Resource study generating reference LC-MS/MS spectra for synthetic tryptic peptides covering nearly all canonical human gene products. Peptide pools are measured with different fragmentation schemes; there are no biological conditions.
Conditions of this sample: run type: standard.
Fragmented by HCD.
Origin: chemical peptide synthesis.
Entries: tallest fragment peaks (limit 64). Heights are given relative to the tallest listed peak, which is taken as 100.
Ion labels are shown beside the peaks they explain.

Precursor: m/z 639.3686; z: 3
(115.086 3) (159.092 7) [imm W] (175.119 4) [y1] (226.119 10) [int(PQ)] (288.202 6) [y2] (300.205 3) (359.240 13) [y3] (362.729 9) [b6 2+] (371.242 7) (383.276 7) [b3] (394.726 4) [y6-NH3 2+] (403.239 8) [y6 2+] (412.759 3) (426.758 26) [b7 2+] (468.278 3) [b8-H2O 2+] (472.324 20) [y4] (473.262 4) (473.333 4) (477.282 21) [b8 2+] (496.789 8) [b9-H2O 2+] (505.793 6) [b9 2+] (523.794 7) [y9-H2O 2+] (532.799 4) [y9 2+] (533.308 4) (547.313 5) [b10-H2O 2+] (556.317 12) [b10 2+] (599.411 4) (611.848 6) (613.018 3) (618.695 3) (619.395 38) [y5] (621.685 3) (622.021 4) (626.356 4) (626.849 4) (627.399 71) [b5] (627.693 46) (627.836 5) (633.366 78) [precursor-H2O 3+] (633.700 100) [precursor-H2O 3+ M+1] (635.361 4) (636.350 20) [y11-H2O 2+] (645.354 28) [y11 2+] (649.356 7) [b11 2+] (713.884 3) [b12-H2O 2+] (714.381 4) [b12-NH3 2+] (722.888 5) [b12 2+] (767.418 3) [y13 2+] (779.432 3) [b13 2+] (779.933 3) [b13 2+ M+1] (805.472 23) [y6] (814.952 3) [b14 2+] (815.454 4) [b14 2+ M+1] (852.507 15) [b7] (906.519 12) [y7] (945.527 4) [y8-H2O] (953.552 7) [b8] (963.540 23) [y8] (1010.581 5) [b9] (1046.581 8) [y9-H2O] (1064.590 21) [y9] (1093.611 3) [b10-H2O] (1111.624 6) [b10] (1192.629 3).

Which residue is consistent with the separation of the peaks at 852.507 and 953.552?
A gap of 101.045 fits threonine (T), residue mass 101.048.

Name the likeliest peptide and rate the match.
LRIPFPQTGTWFLALR 0.99

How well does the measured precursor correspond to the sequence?
Expected m/z 639.3684; deviation +0.4 ppm.